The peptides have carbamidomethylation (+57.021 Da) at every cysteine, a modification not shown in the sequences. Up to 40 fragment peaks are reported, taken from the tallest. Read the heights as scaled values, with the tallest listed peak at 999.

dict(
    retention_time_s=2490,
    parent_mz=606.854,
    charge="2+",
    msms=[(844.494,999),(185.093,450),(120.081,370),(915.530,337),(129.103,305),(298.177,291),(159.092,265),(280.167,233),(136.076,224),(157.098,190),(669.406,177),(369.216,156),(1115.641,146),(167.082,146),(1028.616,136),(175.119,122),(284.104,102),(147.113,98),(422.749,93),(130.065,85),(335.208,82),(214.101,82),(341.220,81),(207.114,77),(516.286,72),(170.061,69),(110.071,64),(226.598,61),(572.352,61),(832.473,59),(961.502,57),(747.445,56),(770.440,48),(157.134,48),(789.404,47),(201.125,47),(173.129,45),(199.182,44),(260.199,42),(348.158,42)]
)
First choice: PSIAPSLTLTGR [99%]
Modified residues: none
Matched intensity: 58%
Bonds covered: 6 of 11
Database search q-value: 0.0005
Peptide ends: one end was not made by the enzyme
Order taken from the database: S6-G11
Labelled peaks: y8 = 844.494, b2 = 185.093, y9 = 915.530, b3 = 298.177, b3-H2O = 280.167, a2 = 157.098, b4 = 369.216, y11 = 1115.641, b2-H2O = 167.082, y10 = 1028.616, y1 = 175.119, y8++ = 422.749, a4 = 341.220, y7 = 747.445, internal-SI = 201.125, internal-SI-CO = 173.129

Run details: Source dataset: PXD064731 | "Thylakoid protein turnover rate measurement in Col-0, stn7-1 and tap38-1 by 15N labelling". Sample species: Arabidopsis thaliana. Conditions of this sample: strain: Col-0; genotype: wild type; treatment: 15N metabolic labelling. Digested with trypsin. These are HCD spectra acquired on Orbitrap Exploris 240.